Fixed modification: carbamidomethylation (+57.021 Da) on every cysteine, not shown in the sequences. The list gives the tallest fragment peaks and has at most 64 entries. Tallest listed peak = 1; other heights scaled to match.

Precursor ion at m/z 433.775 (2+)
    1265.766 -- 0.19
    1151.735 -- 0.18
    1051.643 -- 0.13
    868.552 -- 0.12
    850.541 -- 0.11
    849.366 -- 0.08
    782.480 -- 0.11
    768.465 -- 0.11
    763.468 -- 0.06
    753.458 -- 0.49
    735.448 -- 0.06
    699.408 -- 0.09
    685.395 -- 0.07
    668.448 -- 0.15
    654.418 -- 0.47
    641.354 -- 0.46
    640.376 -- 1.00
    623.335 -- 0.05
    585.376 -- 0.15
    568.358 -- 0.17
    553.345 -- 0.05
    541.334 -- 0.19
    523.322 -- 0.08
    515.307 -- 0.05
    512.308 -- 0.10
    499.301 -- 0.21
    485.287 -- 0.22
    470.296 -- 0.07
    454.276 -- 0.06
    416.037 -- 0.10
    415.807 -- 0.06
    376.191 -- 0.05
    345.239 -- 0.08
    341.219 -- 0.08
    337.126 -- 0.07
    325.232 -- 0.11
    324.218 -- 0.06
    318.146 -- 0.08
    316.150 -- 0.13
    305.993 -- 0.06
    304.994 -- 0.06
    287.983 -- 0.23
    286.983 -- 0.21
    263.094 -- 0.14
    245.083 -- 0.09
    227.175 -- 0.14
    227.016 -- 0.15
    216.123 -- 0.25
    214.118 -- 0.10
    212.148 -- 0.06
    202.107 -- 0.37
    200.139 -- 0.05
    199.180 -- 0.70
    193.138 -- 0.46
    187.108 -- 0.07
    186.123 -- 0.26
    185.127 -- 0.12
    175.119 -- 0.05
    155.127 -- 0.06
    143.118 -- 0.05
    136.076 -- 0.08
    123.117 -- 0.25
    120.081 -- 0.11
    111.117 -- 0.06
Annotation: y1 = 155.13; y2 = 212.15; y3 = 325.23; y4 = 454.28; y5 = 553.35; y6 = 640.38; y7 = 753.46; b2 = 227.18; y7-H2O = 735.45; a2 = 199.18; int(SVE) = 316.15
Putative peptide: ILSVELGK(+8.01) [high, 99%]
Modifications: a heavy SILAC label on K8 | Molecular formula: C33[13C]6H71N7[15N]2O12 | Explained intensity: 28% | Backbone bonds with an ion: 7 of 7 | Taxon: Homo sapiens | Measured neutral mass: 865.535 Da

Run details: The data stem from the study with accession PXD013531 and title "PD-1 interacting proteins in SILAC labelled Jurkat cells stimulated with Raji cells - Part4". The sample analysed here came from Homo sapiens. Experimental condition: strain: Jurkat T cells with heavy-labelled Raji B cells; material: PD-1-OST affinity-purified complexes from cell lysate; extract: Strep-Tactin affinity purification. Proteins were proteolysed with trypsin. Instrument = Orbitrap Fusion Lumos. Where isotope peaks gave a fragment's charge, it was converted to its singly charged m/z.